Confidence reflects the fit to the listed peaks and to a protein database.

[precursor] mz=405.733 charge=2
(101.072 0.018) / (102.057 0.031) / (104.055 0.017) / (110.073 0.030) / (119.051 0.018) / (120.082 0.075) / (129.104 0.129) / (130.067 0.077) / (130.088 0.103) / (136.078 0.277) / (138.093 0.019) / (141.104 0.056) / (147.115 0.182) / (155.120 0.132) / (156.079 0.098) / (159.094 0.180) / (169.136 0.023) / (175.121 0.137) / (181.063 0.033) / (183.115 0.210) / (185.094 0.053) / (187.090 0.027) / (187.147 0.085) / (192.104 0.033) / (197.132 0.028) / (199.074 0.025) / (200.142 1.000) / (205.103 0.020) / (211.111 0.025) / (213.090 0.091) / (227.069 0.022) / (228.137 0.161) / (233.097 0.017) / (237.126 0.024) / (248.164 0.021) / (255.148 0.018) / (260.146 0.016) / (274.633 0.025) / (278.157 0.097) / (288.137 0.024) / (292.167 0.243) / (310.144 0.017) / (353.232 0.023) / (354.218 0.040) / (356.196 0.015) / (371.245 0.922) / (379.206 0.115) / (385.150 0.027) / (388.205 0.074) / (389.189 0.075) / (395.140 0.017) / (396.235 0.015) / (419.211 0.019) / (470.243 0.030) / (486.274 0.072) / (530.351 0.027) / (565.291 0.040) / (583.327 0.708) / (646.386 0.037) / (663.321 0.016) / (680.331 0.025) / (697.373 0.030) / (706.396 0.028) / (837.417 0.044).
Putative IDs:
1. NLPDPVR | 90%
Formula: C35H59N11O11
Matched intensity: 56%
Cleavages seen: 4 of 6
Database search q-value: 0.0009
Observed mass: 809.451 Da
Residues the ladder does not order: N1-L2, P5-V6
Ions assigned:
- 169.136: internal PV-28
- 175.121: y1
- 185.094: internal PD-28
- 197.132: internal PV
- 200.142: a2
- 211.111: b2-17
- 213.090: internal PD
- 228.137: b2
- 292.167: y5(2+)
- 310.144: internal PDP
- 353.232: y3-18
- 354.218: y3-17
- 371.245: y3
- 486.274: y4
- 583.327: y5

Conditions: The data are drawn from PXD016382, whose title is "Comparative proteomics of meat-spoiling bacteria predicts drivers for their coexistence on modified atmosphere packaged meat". The sample: material: bacterial cells; medium: meat simulation medium; time: exponential growth phase. Protease for the digest: trypsin. Precursors were fragmented using HCD; instrument: Q Exactive HF-X.